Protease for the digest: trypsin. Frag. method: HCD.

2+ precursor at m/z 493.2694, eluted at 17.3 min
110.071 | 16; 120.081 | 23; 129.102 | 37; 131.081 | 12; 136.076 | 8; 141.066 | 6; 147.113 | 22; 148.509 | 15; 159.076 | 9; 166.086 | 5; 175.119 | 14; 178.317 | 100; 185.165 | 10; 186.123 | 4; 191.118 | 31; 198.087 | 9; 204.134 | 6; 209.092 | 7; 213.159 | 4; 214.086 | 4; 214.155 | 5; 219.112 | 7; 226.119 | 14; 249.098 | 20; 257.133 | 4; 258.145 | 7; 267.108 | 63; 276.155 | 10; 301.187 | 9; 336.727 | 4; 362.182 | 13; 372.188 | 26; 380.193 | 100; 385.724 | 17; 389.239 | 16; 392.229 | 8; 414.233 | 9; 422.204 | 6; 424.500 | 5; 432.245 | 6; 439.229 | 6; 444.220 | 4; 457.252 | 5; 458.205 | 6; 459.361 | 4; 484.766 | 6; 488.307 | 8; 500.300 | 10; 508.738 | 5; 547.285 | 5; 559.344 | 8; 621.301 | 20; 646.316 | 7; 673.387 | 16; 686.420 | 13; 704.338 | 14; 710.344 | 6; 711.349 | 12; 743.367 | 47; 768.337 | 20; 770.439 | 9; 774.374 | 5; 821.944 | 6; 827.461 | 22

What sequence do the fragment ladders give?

The precursor's neutral mass is 984.524 Da, given m/z 493.2694 and charge 2+.

y-ion series, C-terminus onward, starting at 19.018 (water plus a proton):
y1 147.113: +128.095 = K
y2 276.155: +129.042 = E
y3 389.239: +113.084 = L/I
y4 488.307: +99.068 = V
y5 559.344: +71.037 = A
y6 673.387: +114.043 = N
y7 770.439: +97.052 = P
y8 827.461: +57.022 = G
Spacing between the final y ion and MH+: 158.07 = maybe A + S, or G + T; order not shown

Result: <158.07>GPNAVLEK, incomplete where a mass is shown. Any L could be I.

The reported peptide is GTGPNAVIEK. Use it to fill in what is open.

158.07 = GT (calculated 158.069)
Whole peptide: calculated 984.524 Da, measured 984.524.

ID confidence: 99%
Assigned peaks: y1-H2O = 129.10, a2 = 131.08, b2-H2O = 141.07, y1 = 147.11, b2 = 159.08, b3-H2O = 198.09, y2-H2O = 258.15, y2 = 276.16, y7++ = 385.72, y3 = 389.24, y8++ = 414.23, y4 = 488.31, y5 = 559.34, y6 = 673.39, y7 = 770.44, y8 = 827.46